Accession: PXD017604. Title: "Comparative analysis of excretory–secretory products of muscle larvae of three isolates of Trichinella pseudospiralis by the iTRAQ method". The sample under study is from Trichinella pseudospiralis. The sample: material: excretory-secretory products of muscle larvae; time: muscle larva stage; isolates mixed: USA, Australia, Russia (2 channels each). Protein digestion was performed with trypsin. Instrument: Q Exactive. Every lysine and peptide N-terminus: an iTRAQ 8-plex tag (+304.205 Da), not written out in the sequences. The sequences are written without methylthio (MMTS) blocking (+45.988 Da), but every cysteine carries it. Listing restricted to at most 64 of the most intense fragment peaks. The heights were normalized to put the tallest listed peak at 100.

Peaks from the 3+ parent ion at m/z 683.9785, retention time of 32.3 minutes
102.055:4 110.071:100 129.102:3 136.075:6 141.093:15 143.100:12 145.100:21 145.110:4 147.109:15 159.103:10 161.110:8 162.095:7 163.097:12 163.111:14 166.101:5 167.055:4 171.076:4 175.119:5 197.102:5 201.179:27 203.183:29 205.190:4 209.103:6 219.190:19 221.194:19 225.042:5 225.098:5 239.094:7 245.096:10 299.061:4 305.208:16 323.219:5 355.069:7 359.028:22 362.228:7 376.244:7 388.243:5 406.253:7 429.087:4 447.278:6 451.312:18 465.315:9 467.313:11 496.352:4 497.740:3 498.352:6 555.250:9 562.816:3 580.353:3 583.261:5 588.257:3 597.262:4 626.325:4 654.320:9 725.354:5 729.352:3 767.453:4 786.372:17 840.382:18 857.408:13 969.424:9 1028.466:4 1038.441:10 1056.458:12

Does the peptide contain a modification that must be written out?
No, none to report.

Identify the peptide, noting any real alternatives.
1) TCVADESHAGCEK, secure, 99%

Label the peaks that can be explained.
110.071 -> imm H; 451.312 -> y1; 840.382 -> b5; 786.372 -> y4; 305.208 -> whole tag; 857.408 -> y5; 1056.458 -> b7; 1038.441 -> b7-H2O; 969.424 -> b6; 555.250 -> b2; 654.320 -> b3; 406.253 -> b1; 725.354 -> b4; 102.055 -> imm E; 1028.466 -> a7; 626.325 -> a3; 597.262 -> b8 2+; 580.353 -> y2; 497.740 -> y6 2+; 588.257 -> b8-H2O 2+; 729.352 -> y3